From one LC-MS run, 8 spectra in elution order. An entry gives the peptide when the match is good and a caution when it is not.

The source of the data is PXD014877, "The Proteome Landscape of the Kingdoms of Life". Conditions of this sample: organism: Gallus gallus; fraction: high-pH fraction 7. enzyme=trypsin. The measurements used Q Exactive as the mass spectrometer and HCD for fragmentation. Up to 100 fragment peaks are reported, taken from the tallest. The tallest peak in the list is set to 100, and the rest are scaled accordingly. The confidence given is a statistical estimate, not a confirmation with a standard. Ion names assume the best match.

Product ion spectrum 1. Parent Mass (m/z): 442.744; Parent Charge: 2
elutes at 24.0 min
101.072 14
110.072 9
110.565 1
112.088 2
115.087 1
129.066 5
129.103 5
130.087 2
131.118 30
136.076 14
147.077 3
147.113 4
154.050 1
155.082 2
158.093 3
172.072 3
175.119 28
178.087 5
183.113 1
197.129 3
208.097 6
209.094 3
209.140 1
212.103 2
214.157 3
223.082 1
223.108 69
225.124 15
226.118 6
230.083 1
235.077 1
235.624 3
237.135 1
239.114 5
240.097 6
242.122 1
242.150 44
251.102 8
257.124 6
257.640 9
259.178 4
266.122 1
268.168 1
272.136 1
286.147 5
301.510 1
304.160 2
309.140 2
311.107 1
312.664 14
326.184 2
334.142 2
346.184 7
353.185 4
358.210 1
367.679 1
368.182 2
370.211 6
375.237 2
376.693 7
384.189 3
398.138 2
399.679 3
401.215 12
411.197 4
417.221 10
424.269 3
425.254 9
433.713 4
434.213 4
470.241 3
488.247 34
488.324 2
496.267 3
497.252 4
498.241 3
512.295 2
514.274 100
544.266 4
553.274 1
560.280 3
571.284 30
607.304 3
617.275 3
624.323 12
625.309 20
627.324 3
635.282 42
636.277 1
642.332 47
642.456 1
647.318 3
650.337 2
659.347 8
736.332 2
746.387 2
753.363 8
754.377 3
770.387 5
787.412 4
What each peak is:
- 514.274: y5
- 642.332: y6
- 242.150: b2
- 175.119: y1
- 625.309: y6-NH3
- 225.124: b2-NH3
- 101.072: imm(Q)
- 417.221: y4
- 257.640: y5²⁺
- 753.363: y7-NH3
- 346.184: y3
- 226.118: internal PAG
- 370.211: b3
- 770.387: y7
- 497.252: y5-NH3
- 353.185: b3-NH3
- 214.157: a2
- 158.093: y1-NH3
- 112.088: imm(R-NH3)
- 272.136: y2-NH3
What it could be:
- LQQPAGNR as its M+1 isotope, very strong

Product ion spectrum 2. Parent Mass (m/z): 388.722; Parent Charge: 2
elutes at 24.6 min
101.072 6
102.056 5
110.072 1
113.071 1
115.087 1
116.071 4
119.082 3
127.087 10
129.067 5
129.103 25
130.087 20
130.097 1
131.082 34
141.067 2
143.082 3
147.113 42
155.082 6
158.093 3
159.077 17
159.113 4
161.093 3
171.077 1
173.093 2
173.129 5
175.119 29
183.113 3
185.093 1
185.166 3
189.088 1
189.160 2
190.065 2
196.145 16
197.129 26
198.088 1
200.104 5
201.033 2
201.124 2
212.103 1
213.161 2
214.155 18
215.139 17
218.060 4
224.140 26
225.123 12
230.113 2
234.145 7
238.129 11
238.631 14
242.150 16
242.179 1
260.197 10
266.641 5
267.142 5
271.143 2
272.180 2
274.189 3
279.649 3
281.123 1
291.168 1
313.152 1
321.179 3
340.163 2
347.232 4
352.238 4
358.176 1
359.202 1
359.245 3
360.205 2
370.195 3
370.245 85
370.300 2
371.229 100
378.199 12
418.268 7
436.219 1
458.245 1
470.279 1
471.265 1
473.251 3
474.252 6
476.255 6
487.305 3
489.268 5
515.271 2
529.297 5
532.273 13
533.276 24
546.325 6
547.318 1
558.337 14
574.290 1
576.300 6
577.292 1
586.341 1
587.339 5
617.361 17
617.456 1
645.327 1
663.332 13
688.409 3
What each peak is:
- 147.113: y1
- 131.082: a2
- 129.103: y1-H2O
- 130.087: y1-NH3
- 159.077: b2
- 617.361: y6
- 260.197: y2
- 418.268: y4
- 546.325: y5
- 101.072: imm(Q)
- 529.297: y5-NH3
- 347.232: y3
- 688.409: y7
- 230.113: b3
- 201.124: y4-NH3²⁺
- 141.067: b2-H2O
- 271.143: internal AAQ
- 340.163: b4-H2O
- 212.103: b3-H2O
- 358.176: b4
What it could be:
- SAAQASLK as its M+1 isotope, very strong

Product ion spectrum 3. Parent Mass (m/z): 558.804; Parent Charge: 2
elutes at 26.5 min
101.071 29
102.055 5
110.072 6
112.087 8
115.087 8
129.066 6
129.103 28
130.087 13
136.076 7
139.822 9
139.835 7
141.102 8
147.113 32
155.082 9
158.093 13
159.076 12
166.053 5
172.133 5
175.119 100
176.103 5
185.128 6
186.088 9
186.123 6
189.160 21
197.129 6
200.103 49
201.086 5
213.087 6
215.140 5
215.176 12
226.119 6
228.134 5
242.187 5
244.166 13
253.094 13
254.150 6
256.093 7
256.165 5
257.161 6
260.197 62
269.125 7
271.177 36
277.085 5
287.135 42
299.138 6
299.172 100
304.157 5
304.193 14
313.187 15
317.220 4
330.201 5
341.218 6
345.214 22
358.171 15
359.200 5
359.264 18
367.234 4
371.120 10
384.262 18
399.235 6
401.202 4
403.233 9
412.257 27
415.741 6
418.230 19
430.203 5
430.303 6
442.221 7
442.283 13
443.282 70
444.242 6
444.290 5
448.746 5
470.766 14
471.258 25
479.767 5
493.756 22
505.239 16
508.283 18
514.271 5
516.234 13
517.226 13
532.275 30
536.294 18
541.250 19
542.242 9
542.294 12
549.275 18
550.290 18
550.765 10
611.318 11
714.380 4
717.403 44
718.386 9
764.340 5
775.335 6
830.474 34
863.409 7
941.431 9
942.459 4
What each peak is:
- 299.172: internal GQI
- 175.119: y1
- 287.135: b3
- 830.474: y6
- 532.275: y4
- 101.071: imm(Q)
- 471.258: y7-NH3²⁺
- 508.283: y8²⁺
- 550.290: parent-NH3²⁺
- 470.766: y7-H2O²⁺
- 158.093: y1-NH3
- 159.076: b2
- 403.233: y3
- 112.087: imm(R-NH3)
- 269.125: b3-H2O
- 415.741: y6²⁺
- 359.200: y5²⁺
- 514.271: y4-H2O
- 479.767: y7²⁺
- 304.157: y2
- 102.055: imm(E)
- 714.380: b6
What it could be:
- TGQIK[Carbamidomethyl]EVER, moderate

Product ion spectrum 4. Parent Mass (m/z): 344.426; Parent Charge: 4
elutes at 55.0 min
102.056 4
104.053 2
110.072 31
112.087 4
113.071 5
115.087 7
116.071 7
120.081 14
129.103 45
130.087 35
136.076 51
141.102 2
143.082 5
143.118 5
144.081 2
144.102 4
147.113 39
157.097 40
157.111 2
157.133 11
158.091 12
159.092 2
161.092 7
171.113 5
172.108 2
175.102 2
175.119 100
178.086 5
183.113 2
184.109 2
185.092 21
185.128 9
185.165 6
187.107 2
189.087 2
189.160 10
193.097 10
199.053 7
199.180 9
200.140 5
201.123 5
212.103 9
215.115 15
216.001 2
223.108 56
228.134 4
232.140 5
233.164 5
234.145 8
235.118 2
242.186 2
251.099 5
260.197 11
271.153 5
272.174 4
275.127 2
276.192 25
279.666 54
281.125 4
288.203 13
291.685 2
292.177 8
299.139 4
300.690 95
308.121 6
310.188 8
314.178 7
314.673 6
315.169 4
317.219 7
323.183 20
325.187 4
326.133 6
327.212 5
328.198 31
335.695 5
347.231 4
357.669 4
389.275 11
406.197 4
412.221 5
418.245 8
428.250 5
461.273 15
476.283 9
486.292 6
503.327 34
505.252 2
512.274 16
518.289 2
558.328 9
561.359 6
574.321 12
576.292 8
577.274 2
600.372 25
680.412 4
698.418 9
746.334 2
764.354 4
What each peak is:
- 136.076: imm(Y)
- 129.103: y1-H2O
- 147.113: y1
- 130.087: y1-NH3
- 110.072: imm(H)
- 512.274: y9²⁺
- 260.197: y2
- 698.418: y6
- 418.245: y7²⁺
- 161.092: a2
- 561.359: y5
- 680.412: y6-H2O
- 189.087: b2
- 104.053: imm(M)
- 242.186: y2-H2O
What it could be:
- TSYGMHHTSLLK, strong

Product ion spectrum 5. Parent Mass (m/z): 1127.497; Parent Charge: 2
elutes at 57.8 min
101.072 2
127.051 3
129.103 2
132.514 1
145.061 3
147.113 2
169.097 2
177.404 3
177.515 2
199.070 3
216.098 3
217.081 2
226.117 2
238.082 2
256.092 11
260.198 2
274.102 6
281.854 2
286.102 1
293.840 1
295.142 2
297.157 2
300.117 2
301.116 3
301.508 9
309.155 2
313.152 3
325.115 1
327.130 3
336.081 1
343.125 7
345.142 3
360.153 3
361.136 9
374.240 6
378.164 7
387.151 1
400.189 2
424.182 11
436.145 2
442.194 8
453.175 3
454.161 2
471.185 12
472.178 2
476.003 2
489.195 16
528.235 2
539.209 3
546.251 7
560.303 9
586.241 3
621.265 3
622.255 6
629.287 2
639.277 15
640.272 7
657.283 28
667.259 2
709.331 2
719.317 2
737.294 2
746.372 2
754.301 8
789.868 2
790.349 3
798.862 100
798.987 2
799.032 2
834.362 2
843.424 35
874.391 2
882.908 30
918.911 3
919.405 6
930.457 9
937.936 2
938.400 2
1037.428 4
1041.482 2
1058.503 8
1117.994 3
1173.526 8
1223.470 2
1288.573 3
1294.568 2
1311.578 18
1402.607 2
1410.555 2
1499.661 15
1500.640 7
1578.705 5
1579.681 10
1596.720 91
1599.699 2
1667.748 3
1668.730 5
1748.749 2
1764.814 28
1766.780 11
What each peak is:
- 798.862: y15²⁺
- 1596.720: y15
- 843.424: y8
- 882.908: y17²⁺
- 1764.814: y17
- 657.283: b7
- 489.195: b5
- 1499.661: y14
- 639.277: b7-H2O
- 471.185: b5-H2O
- 256.092: b3-H2O
- 424.182: internal PPND
- 1579.681: y15-NH3
- 361.136: b4
- 930.457: y9
- 560.303: y5
- 1173.526: y11
- 1058.503: y10
- 442.194: internal ESQP
- 343.125: b4-H2O
- 274.102: b3
- 374.240: y3
- 1578.705: y15-H2O
- 216.098: internal SQ
- 145.061: b2
- 327.130: internal PND
- 301.116: internal GEN
- 1667.748: y16
- 1288.573: y12
- 586.241: b6
- 345.142: internal ESQ
- 1117.994: parent-H2O²⁺
- 313.152: internal SQP
- 539.209: internal PPNDD
- 127.051: b2-H2O
- 790.349: y15-NH3²⁺
- 199.070: internal SE-H2O
- 260.198: y2
- 226.117: internal QP
- 147.113: y1
- 1402.607: y13
- 746.372: y7
- 789.868: y15-H2O²⁺
- 834.362: b9-NH3
- 101.072: imm(Q)
- 1041.482: y10-NH3
- 1410.555: b14
- 297.157: internal QPA
- 217.081: internal SE
- 937.936: y18-H2O²⁺
- 629.287: a7
- 309.155: internal PPN
- 874.391: y17-NH3²⁺
- 169.097: internal PA
- 295.142: internal SQP-H2O
- 129.103: y1-H2O
What it could be:
- GSESQPAPPNDDQSPGEGENLK as its M+1 isotope, very strong

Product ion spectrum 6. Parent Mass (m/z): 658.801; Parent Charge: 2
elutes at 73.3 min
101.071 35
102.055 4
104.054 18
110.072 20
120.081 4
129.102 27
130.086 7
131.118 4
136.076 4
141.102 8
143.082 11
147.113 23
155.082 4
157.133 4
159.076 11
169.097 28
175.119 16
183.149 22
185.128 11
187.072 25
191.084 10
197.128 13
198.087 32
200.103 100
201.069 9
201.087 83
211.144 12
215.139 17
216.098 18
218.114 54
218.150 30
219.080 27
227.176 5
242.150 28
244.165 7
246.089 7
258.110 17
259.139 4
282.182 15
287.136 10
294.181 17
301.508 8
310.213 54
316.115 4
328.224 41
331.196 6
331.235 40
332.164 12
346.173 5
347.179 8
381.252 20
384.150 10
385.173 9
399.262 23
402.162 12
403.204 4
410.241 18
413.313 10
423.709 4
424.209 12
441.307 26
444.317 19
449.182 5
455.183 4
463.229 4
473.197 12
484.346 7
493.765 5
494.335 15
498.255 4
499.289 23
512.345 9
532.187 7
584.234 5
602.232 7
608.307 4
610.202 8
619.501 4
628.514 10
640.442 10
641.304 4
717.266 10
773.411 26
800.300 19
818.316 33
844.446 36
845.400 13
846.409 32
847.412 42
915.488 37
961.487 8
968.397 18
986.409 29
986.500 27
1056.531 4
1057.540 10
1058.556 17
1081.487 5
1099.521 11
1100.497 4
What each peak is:
- 200.103: y2-H2O
- 201.087: y2-NH3
- 218.114: y2
- 101.071: imm(Q)
- 818.316: b9
- 198.087: b3-H2O
- 986.409: b11
- 499.289: y5
- 800.300: b9-H2O
- 968.397: b11-H2O
- 410.241: internal PAIQ
- 216.098: b3
- 258.110: internal AAD
- 282.182: internal PAI
- 402.162: b5
- 473.197: b6
- 384.150: b5-H2O
- 717.266: b8
- 287.136: b4
- 385.173: internal DTPA
- 602.232: b7
- 331.196: y3
- 584.234: b7-H2O
- 1081.487: b12-H2O
- 316.115: internal DAE
- 259.139: a4
- 102.055: imm(E)
- 455.183: b6-H2O
What it could be:
- GSAADAEDTPAIQA, very strong

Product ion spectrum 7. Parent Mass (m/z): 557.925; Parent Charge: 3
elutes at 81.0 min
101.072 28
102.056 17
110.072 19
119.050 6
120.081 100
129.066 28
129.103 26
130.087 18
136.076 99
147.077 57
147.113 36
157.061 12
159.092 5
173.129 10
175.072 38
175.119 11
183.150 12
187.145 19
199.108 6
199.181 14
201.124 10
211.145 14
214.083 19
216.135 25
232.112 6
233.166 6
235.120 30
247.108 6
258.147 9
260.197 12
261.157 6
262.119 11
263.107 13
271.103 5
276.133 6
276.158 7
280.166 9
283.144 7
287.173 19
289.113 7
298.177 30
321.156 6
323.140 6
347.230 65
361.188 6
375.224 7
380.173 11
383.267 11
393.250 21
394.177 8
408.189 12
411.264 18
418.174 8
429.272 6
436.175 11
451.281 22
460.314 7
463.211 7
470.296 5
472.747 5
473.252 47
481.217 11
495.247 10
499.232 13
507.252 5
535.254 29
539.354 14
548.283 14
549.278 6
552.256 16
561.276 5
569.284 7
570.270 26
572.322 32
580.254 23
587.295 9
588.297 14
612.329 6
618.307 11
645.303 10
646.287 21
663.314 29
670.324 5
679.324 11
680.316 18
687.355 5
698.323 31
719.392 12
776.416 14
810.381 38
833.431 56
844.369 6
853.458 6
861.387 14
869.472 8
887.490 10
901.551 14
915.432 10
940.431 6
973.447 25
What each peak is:
- 120.081: imm(F)
- 136.076: imm(Y)
- 810.381: y6
- 147.113: y1
- 698.323: b6
- 235.120: b2
- 535.254: y4
- 663.314: y5
- 101.072: imm(Q)
- 570.270: b5
- 129.103: y1-H2O
- 973.447: y7
- 646.287: y5-NH3
- 110.072: imm(H)
- 680.316: b6-H2O
- 130.087: y1-NH3
- 102.056: imm(E)
- 552.256: b5-H2O
- 861.387: b7
- 499.232: b4
- 380.173: b3-H2O
- 481.217: b4-H2O
- 645.303: y5-H2O
- 258.147: y2-H2O
- 375.224: y3
- 276.158: y2
- 844.369: b7-NH3
What it could be:
- HPYTAQYFQC[Carbamidomethyl]VEK as its M+1 isotope, very strong

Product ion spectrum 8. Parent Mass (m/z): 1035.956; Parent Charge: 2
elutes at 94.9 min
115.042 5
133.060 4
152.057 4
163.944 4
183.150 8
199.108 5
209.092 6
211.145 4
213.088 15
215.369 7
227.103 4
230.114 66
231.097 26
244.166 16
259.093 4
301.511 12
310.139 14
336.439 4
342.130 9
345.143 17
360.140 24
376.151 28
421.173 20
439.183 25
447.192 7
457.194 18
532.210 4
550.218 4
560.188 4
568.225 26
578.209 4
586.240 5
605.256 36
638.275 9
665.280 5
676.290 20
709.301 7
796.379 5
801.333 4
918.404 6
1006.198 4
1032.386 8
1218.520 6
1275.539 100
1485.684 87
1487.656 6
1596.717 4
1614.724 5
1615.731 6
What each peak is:
- 1275.539: y10
- 1485.684: y12
- 231.097: internal TE
- 568.225: b5-H2O
- 439.183: b4-H2O
- 360.140: internal TEE
- 457.194: b4
- 244.166: y2
- 213.088: internal TE-H2O
- 310.139: b3-H2O
- 342.130: internal TEE-H2O
- 638.275: y10²⁺
- 183.150: internal PL-CO
- 918.404: y7
- 1615.731: y13 13C
- 209.092: b2-H2O
- 586.240: b5
- 1614.724: y13
- 796.379: b7
- 665.280: b6-H2O
- 199.108: a2
- 1596.717: y13-H2O
- 259.093: internal EE
- 227.103: b2
- 211.145: internal PL
What it could be:
- EPTEEPLPMETEEEE[Carbamidomethyl]PK, very weak
- EPTEEPLPMETE[Carbamidomethyl]EEEPK, very weak
- EPTEEPLPMETEE[Carbamidomethyl]EEPK, very weak
- EPTEEPLPMETEEE[Carbamidomethyl]EPK, very weak
Too few site-determining ions to place the modification firmly.